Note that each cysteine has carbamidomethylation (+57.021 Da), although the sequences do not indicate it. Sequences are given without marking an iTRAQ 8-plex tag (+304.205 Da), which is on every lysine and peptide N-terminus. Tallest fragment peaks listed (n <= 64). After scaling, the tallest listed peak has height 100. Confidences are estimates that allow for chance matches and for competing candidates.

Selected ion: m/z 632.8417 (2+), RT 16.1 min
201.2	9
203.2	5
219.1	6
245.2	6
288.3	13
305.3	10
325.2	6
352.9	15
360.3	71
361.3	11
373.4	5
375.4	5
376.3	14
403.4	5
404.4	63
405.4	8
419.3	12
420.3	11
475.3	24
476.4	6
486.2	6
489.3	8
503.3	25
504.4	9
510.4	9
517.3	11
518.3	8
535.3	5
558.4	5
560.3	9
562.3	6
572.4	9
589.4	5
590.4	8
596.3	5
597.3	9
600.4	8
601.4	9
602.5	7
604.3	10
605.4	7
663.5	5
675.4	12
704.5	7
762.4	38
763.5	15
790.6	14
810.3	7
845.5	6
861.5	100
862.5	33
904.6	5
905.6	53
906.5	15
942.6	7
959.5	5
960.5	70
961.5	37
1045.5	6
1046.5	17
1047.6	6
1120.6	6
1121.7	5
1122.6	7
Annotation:
* 360.3 = y3
* 361.3 = y3 iso1
* 376.3 = a1
* 404.4 = b1
* 405.4 = b1 iso1
* 475.3 = y4
* 476.4 = y4 iso1
* 503.3 = b2
* 504.4 = b2 iso1
* 572.4 = b3-H2O
* 590.4 = b3
* 604.3 = y5
* 675.4 = y6
* 762.4 = y7
* 763.5 = y7 iso1
* 790.6 = b5
* 861.5 = y8
* 862.5 = y8 iso1
* 905.6 = b6
* 906.5 = b6 iso1
Plausible peptides:
1) VVSAEDGQR, probability 99%
Mods: only the fixed ones | Mass error: -3.0 ppm | Explained intensity: 56% | Backbone bonds with an ion: 6 of 8 | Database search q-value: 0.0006 | From protein: GTP-binding protein Rab-3D (Rab3d, Q63942)

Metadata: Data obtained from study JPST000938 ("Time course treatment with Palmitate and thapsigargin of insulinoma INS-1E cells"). Sample from Rattus rattus. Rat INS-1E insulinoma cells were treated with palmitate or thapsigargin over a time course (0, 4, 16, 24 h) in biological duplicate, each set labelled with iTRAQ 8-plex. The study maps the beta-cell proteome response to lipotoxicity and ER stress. Sample details: material: INS-1E insulinoma cells; strain: INS-1E. The proteins underwent trypsin digestion. The peptide ions were fragmented by CID; the mass spectrometer was LTQ Orbitrap Velos. Fragment masses are of low resolution, good to about 0.5 m/z.